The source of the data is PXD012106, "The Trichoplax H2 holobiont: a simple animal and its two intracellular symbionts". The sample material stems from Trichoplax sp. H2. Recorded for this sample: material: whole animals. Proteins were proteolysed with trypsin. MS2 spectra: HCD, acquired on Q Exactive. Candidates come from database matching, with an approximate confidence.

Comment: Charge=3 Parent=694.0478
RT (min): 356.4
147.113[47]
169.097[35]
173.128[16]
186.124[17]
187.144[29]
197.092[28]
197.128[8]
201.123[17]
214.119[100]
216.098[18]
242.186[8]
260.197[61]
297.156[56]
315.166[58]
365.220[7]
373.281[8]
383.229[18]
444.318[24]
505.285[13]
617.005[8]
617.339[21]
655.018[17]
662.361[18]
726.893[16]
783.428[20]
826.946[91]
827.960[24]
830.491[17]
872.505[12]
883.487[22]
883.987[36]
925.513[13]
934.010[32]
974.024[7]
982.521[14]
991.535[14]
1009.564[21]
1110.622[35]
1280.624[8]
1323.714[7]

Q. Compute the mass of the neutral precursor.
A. Taking the proton mass 1.00728 off the m/z and then multiplying by 3 gives 2079.122 Da.

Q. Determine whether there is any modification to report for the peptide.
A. None.

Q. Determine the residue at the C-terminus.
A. The residue is lysine (K).

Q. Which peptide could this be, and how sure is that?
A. VNTLSLENVTHEEAVAILK (99%)

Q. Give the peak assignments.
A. y1 at 147.113, int. LS-28 at 173.128, a2 at 186.124, y3^2 at 187.144, b2-17 at 197.092, int. LS at 201.123, b2 at 214.119, int. NT at 216.098, y2-18 at 242.186, y2 at 260.197, b3-18 at 297.156, b3 at 315.166, y3 at 373.281, y4 at 444.318, y9^2 at 505.285, y12^2 at 662.361, y13^2 at 726.893, y14^2 at 783.428, y15^2 at 826.946, y8 at 872.505, y16^2 at 883.487, y16^2 iso1 at 883.987, y17^2 at 934.010, y18-17^2 at 982.521, y9 at 1009.564, y10 at 1110.622, y12 at 1323.714

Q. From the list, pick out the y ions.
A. y1, y2, y3, y4, y8, y9, y10, y12, y13, y14, y15, y16 and y17.

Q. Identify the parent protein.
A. Uncharacterized protein (TRIADDRAFT_63520, B3RLX1, Trichoplax adhaerens), residues 225 to 243 (shared; other genes: 1).

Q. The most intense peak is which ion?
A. That's b2 at m/z 214.119, in other words the first 2 residues (VN), charge 1+.

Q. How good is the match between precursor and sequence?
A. Taking 694.0477 as the calculated m/z, the error equals +0.2 ppm.